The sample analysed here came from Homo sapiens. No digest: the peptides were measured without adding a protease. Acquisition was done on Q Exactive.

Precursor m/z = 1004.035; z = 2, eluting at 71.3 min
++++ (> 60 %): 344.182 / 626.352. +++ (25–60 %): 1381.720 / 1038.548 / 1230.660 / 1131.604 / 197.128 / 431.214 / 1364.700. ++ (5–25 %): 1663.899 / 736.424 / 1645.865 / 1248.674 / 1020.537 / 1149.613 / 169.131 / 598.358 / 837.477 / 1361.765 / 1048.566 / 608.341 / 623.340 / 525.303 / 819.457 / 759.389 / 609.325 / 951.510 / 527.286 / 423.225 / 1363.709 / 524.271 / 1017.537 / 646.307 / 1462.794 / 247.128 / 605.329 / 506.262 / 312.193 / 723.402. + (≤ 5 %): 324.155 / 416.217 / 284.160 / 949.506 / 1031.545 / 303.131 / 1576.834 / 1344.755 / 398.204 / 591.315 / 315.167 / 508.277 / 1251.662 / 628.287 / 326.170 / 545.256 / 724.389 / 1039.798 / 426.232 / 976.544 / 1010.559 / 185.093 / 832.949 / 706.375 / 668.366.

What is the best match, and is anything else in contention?
TPITNVPPEVTVLTNSPVE - secure, 99%

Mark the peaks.
int SP (185.093); int VP (197.128); y2+ (247.128); int SPV (284.160); int TNS (303.131); b3+ (312.193); int TNV (315.167); int PPE (324.155); y3-H2O+ (326.170); y3+ (344.182); int NSPV (398.204); int VPPE (423.225); int PITN (426.232); y4+ (431.214); int PPEVT (524.271); int PITNV (525.303); b5+ (527.286); y5+ (545.256); a6+ (598.358); b6-H2O+ (608.341); b6-NH3+ (609.325); int PPEVTV (623.340); b6+ (626.352); y6-H2O+ (628.287); y6+ (646.307); b7-NH3+ (706.375); b7+ (723.402); y7+ (759.389); b9+ (949.506); b10-NH3+ (1031.545); b10+ (1048.566); b11-H2O+ (1131.604); b11+ (1149.613); b12-H2O+ (1230.660); b12+ (1248.674); b13-NH3+ (1344.755); b13+ (1361.765); y13-H2O+ (1363.709); y13-NH3+ (1364.700); y13+ (1381.720); b16-H2O+ (1645.865); b16+ (1663.899)

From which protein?
HLA class II histocompatibility antigen, DR alpha chain (HLA-DRA, P01903), residues 105 to 123.

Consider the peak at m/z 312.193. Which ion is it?
m/z 312.193 is labelled b3+, which refers to the first 3 residues (TPI), charge 1+.

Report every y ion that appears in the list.
y2, y3, y4, y5, y6, y7 and y13.

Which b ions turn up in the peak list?
b3, b5, b6, b7, b9, b10, b11, b12, b13 and b16.